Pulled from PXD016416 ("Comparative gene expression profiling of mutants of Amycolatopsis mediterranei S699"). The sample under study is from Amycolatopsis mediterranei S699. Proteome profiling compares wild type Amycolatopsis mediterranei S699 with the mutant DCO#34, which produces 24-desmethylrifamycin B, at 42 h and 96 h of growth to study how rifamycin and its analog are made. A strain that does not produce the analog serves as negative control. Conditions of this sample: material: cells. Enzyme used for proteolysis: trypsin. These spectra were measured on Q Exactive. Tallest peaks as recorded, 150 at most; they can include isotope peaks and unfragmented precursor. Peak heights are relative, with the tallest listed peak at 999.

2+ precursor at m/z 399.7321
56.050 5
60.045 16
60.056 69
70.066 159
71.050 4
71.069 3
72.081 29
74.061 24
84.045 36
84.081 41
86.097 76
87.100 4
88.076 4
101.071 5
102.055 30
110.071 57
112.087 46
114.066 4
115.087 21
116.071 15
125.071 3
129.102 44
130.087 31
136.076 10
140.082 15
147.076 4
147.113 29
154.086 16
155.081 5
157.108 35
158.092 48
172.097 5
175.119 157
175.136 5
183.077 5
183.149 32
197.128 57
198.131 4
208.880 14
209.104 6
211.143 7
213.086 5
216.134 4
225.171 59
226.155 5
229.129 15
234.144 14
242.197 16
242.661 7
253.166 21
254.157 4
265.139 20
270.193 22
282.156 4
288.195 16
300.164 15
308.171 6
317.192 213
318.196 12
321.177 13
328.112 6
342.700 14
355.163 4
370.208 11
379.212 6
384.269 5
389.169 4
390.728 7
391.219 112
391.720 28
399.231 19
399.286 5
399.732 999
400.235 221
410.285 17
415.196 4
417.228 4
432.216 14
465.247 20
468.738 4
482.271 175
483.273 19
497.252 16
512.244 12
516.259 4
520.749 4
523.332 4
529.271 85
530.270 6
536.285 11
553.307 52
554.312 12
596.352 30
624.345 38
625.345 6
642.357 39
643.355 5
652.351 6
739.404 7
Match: RLPDAAR 0.99
Modifications: none | Formula: C33H59N13O10 | Precursor error: -1.4 ppm | Share of listed intensity explained: 76% | Bonds covered: 6 of 6 | Residues whose order the peaks leave open: none
Annotation:
ion	m/z
y1	175.119
y3	317.192
y4	432.216
y5	529.271
y5²⁺	265.139
y6	642.357
b2	270.193
b4	482.271
b5	553.307
b6	624.345
y1-H2O	157.108
y1-NH3	158.092
y2-NH3	229.129
y3-NH3	300.164
y4-NH3	415.196
y5-NH3	512.244
b2-NH3	253.166
b4-NH3	465.247
b5-NH3	536.285
a2	242.197
a6	596.352
prec-H2O²⁺	390.728
prec-NH3²⁺	391.219
prec²⁺	399.732
int LP-CO	183.149
int LP	211.143
int PD	213.086
int PDAA	355.163
immonium P	70.066
immonium L/I	86.097
immonium R-NH3	112.087
immonium P+i	71.069
immonium L/I+i	87.100
y3+i	318.196
prec-NH3²⁺+i	391.720
prec²⁺+i	400.235
b4+i	483.273
y5+i	530.270
b5+i	554.312
b6+i	625.345
y6+i	643.355